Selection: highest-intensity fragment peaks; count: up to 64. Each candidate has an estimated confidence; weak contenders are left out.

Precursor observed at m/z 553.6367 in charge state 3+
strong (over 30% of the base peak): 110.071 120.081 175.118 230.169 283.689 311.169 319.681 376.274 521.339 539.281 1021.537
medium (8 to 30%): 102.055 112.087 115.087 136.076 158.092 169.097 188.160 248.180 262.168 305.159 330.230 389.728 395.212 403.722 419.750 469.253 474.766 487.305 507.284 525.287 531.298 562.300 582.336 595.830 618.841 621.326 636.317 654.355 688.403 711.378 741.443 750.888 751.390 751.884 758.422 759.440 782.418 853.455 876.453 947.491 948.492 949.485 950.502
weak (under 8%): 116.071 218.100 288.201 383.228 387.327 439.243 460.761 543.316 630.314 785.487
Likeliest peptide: [+229.1629]-HRDPAAAELFFR (99%)
Modified residues: a TMT 6/10/11-plex tag on the N-terminus; Elemental formula: C73[13C]4H116N21[15N]O19; Theoretical neutral mass: 1657.8892 Da; Mass error: -0.5 ppm; Share of listed intensity explained: 58%; Cleavages seen: 8 of 11; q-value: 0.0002; From protein: Nicotinate phosphoribosyltransferase (NAPRT, A0A8V0Y6N9); Protein positions: 22-33; Organism: Gallus gallus
Peak identities:
| m/z | ion |
|---|---|
| 230.17 | tag ion |
| 319.68 | b3^2 |
| 110.07 | imm(H) |
| 175.12 | y1 |
| 120.08 | imm(F) |
| 1021.54 | y9 |
| 539.28 | b8^2 |
| 311.17 | b3-NH3^2 |
| 595.83 | b9^2 |
| 621.33 | b3-NH3 |
| 853.46 | y7 |
| 582.34 | y4 |
| 158.09 | y1-NH3 |
| 395.21 | b5-NH3^2 |
| 782.42 | y6 |
| 711.38 | y5 |
| 262.17 | b2^2 |
| 469.25 | y3 |
| 102.06 | imm(E) |
| 112.09 | imm(R-NH3) |
| 474.77 | b7^2 |
| 305.16 | y2-NH3 |
| 169.10 | internal-PA |
| 403.72 | b5^2 |
| 439.24 | b6^2 |

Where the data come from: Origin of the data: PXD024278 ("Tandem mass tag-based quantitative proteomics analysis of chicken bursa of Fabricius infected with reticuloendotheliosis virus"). Origin (species): Gallus gallus. Conditions of this sample: strain: specific-pathogen-free chicken; material: bursa of Fabricius; fraction: 5. Protease used: trypsin. Mass spectrometer Q Exactive Plus, fragmentation HCD.